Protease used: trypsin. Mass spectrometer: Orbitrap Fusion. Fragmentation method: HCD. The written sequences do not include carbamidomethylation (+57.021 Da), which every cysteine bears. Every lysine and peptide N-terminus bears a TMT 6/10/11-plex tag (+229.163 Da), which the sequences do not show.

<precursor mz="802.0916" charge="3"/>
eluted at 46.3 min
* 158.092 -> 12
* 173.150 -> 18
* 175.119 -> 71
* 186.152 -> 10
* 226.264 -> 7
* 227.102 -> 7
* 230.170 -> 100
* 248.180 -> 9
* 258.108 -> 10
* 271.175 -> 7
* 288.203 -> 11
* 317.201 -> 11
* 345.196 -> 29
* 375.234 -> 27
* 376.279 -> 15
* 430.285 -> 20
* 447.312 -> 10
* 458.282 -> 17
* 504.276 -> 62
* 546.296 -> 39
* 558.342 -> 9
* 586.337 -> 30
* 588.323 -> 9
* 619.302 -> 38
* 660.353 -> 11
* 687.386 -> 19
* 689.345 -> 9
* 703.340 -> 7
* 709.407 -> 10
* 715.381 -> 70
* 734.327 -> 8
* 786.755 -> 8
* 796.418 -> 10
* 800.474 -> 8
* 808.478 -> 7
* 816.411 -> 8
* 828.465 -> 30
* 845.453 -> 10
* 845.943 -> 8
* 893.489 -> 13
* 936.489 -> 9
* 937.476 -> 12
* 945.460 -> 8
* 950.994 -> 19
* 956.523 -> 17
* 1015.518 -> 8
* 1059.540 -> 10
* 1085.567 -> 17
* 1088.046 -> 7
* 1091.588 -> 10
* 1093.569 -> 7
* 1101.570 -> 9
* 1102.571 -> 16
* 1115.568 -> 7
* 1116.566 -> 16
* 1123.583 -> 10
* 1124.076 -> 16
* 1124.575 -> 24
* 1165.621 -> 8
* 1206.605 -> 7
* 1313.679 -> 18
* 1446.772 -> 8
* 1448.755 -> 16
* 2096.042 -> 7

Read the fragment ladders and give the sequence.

Precursor m/z 802.0916 at 3+ works out to 2403.253 Da neutral mass.

The y ladder begins at 19.018 (water plus a proton) and is read from the C-terminus:
y1 175.119: +156.101 = R
y2 288.203: +113.084 = L/I
y3 375.234: +87.031 = S
y4 504.276: +129.042 = E
y5 619.302: +115.026 = D
y6 734.327: +115.025 = D
y7 1091.588: +357.261 = K(+229.16)
y8 1206.605: +115.017 = D
The whole peptide (MH+) lies 1197.66 above the last y ion, matching an unresolved gap

Here is the b series, read from the N-terminus and starting from a proton (1.007):
b1 345.196: +344.189 = a mass that would fit D, after taking off the terminal +229.16
b2 458.282: +113.086 = L/I
b3 586.337: +128.055 = Q
b4 715.381: +129.044 = E
b5 828.465: +113.084 = L/I
b6 956.523: +128.058 = Q
b7 1085.567: +129.044 = E
b9 1313.679: +228.112 = perhaps D + L/I, or E + V, or M + P (order unknown)

Given the precursor mass, the b ion at 1085.567 and the y ion at 1206.605 break bonds that are 113.10 apart: L/I

What the steps support is {344.189}LQELQELDKDDESLR; they leave the rest open. L = Leu or Ile.

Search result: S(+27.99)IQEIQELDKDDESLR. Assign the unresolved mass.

(+229.16)-S(+27.99) accounts for the 344.189 gap (calc. 344.190).
Its calculated mass is 2403.253 Da, and the precursor gives 2403.253.

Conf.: probable, 85%
Ions assigned:
- y1-NH3, 158.092
- y1, 175.119
- cleaved tag, 230.170
- internal QE, 258.108
- y2-NH3, 271.175
- y2, 288.203
- a1, 317.201
- b1, 345.196
- y3, 375.234
- a2, 430.285
- b2, 458.282
- y4, 504.276
- y7²⁺, 546.296
- a3, 558.342
- b3, 586.337
- y5, 619.302
- y9²⁺, 660.353
- a4, 687.386
- internal DKDD, 703.340
- b4, 715.381
- y6, 734.327
- parent-NH3³⁺, 796.418
- a5, 800.474
- b5, 828.465
- y12²⁺, 845.453
- b11²⁺, 893.489
- b12²⁺, 950.994
- b6, 956.523
- b13²⁺, 1015.518
- b7, 1085.567
- y7, 1091.588
- b15²⁺, 1115.568
- y8, 1206.605
- b9, 1313.679